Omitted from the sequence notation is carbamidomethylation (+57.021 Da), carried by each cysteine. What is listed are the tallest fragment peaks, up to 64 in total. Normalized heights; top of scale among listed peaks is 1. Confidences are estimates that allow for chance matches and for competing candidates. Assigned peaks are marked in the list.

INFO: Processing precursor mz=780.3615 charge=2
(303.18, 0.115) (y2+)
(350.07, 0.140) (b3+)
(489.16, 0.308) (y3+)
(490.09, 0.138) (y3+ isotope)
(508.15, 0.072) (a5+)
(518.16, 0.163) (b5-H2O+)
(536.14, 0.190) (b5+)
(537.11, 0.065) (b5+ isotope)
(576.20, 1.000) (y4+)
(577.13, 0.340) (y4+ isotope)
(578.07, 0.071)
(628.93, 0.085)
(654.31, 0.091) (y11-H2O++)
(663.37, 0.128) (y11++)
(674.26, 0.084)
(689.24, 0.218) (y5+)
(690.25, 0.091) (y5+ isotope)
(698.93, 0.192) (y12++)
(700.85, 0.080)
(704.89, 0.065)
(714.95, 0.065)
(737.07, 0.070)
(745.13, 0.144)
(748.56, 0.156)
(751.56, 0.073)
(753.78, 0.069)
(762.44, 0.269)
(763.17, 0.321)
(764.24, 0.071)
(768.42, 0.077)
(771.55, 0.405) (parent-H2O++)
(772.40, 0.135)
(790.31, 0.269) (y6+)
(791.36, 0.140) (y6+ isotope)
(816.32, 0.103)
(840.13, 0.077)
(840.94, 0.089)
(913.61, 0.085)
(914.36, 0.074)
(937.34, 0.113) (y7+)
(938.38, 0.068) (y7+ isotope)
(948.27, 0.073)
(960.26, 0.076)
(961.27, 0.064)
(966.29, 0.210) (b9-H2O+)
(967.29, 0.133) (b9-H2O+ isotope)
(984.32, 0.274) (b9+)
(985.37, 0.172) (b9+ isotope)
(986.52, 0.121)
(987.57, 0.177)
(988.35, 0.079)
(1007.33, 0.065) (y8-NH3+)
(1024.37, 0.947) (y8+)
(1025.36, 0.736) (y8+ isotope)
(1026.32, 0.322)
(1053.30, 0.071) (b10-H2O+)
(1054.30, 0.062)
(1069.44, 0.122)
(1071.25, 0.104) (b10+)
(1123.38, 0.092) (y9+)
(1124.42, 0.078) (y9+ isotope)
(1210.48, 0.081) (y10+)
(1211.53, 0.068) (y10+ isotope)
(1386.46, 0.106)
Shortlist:
- YADSVSM[Oxidation]TLSWQR (confidence 99%)
Chemical formula: C67H102N18O23S | Precursor mass error: -0.1 ppm | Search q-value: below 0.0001 | Neutral mass: 1558.708 Da | Order not fixed by the main ion series: Q12-R13

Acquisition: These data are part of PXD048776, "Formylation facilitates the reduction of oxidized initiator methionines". In terms of species, the sample is from Escherichia coli. Protease for the digest: trypsin. Fragment ions were generated by CID. Fragments were measured at unit resolution, so match them within 0.5 m/z.